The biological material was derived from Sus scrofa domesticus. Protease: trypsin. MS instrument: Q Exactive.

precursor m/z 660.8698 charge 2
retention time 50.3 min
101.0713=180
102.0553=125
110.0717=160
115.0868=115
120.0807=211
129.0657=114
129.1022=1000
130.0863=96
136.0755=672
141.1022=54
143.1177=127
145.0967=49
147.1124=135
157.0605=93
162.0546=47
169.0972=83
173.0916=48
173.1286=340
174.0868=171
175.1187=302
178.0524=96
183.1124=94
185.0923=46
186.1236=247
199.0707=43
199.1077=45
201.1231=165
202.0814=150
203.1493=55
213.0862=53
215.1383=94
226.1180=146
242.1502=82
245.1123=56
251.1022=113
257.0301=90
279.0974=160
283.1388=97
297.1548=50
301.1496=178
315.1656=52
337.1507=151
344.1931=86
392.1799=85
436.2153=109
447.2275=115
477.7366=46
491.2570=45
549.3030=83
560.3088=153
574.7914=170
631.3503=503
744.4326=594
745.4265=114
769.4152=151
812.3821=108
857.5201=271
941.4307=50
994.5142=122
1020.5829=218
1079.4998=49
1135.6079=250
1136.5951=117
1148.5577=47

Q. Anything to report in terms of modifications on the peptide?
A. No reportable modification.

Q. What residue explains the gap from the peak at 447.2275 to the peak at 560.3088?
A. Between the peaks lies a gap of 113.0813, matching leucine or isoleucine (L/I), for which the residue mass is 113.0841.

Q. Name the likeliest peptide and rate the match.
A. GKDYLIALGSQR, probability 0.99

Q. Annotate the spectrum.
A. 136.0755 imm. Y | 744.4326 y7 | 631.3503 y6 | 175.1187 y1 | 857.5201 y8 | 1135.6079 y10 | 186.1236 b2 | 1020.5829 y9 | 101.0713 imm. Q | 301.1496 b3 | 560.3088 y5 | 447.2275 y4 | 283.1388 b3-18 | 392.1799 internal DYL | 169.0972 b2-17 | 242.1502 internal ALG

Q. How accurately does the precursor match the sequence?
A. Calculated m/z 660.8672 implies an error of +4.0 ppm.

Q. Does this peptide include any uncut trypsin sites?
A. 1: after K2.

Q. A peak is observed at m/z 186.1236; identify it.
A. m/z: 186.1236 | Ion: b2 | Description: the first 2 residues (GK), charge 1+